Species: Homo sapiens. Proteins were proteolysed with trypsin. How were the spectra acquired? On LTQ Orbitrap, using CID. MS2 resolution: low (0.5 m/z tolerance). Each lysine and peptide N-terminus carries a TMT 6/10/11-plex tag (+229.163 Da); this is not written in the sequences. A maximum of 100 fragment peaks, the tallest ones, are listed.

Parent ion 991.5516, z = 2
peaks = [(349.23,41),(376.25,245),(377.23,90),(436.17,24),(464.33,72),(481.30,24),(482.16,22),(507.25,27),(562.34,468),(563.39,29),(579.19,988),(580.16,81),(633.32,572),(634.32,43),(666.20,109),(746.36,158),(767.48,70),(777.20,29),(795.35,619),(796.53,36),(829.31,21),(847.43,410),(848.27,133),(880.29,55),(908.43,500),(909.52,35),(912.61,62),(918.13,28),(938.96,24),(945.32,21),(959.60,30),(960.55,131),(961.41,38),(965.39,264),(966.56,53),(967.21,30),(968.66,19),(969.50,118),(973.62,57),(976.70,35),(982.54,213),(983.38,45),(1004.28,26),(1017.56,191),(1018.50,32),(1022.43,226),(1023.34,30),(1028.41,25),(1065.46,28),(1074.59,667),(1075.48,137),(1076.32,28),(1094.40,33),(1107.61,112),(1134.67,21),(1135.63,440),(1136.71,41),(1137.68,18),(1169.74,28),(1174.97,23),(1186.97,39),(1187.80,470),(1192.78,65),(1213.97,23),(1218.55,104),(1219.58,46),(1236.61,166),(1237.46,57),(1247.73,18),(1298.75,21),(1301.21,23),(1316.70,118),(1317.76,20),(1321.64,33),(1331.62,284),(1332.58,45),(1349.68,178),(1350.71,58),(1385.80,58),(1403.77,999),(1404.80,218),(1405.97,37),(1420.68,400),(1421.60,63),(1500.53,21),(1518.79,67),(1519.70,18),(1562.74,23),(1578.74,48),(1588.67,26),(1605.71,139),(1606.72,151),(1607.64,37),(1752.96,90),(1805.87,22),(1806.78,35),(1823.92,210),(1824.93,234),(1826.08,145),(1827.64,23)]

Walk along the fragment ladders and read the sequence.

The neutral mass calculated from the precursor m/z 991.5516 and charge 2+ is 1981.089 Da.

From the C-terminus, the y series, with water plus one proton (19.018) as its origin:
y1 376.25: +357.23 = K(+229.16)
y2 562.34: +186.09 = W
y3 633.32: +70.98 = A
y4 746.36: +113.04 = L/I
y5 847.43: +101.07 = T
y6 960.55: +113.12 = L/I
y7 1017.56: +57.01 = G
y8 1074.59: +57.03 = G
y9 1187.80: +113.21 = L/I
y10 1316.70: +128.90 = E
y11 1403.77: +87.07 = S
y12 1518.79: +115.02 = D
y13 1605.71: +86.92 = S
Remainder from the last y ion to MH+: 376.39 = F with the terminal +229.16

Take a proton (1.007) as the start and read the b series from the N-terminus:
b 464.33: +463.32 = an unresolved gap
b 579.19: +114.86 = D
b 666.20: +87.01 = S
b 795.35: +129.15 = E
b 908.43: +113.08 = L/I
b 965.39: +56.96 = G
b 1022.43: +57.04 = G
b 1135.63: +113.20 = L/I
b 1236.61: +100.98 = T
b 1349.68: +113.07 = L/I
b 1420.68: +71.00 = A
b 1606.72: +186.04 = W
MH+ minus water minus the last b ion: 357.37 = K(+229.16)

The assignment is FSDSEIGGITIAWK, and calculation gives its mass as 1981.093 Da. Telling L from I takes more than these masses.

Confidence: 99%
Assigned peaks: {"y11": 1403.77, "b3": 579.19, "y8": 1074.59, "b5": 795.35, "y3": 633.32, "b6": 908.43, "y9": 1187.80, "y2": 562.34, "b9": 1135.63, "y5": 847.43, "b12": 1420.68, "b11-18": 1331.62, "b7": 965.39, "y1": 376.25, "b8": 1022.43, "y11 isotope": 1404.80, "precursor-18^2+": 982.54, "y7": 1017.56, "b11": 1349.68, "b10": 1236.61, "y4": 746.36, "b13": 1606.72, "y13": 1605.71, "y8 isotope": 1075.48, "y5 isotope": 848.27, "y6": 960.55, "y10": 1316.70, "a9": 1107.61, "b4": 666.20, "b10-18": 1218.55, "b3 isotope": 580.16, "b2": 464.33, "y12": 1518.79, "b12 isotope": 1421.60, "b11 isotope": 1350.71, "y11-18": 1385.80, "b10 isotope": 1237.46, "b7 isotope": 966.56, "a13": 1578.74, "b10-18 isotope": 1219.58, "b11-18 isotope": 1332.58, "y3 isotope": 634.32, "a1": 349.23, "b9 isotope": 1136.71, "y6 isotope": 961.41, "b13 isotope": 1607.64, "b5 isotope": 796.53, "b6 isotope": 909.52, "a11": 1321.64, "y7 isotope": 1018.50, "b8 isotope": 1023.34, "y2 isotope": 563.39, "y9-18": 1169.74, "a2": 436.17, "y10-18": 1298.75, "y10 isotope": 1317.76, "y12 isotope": 1519.70}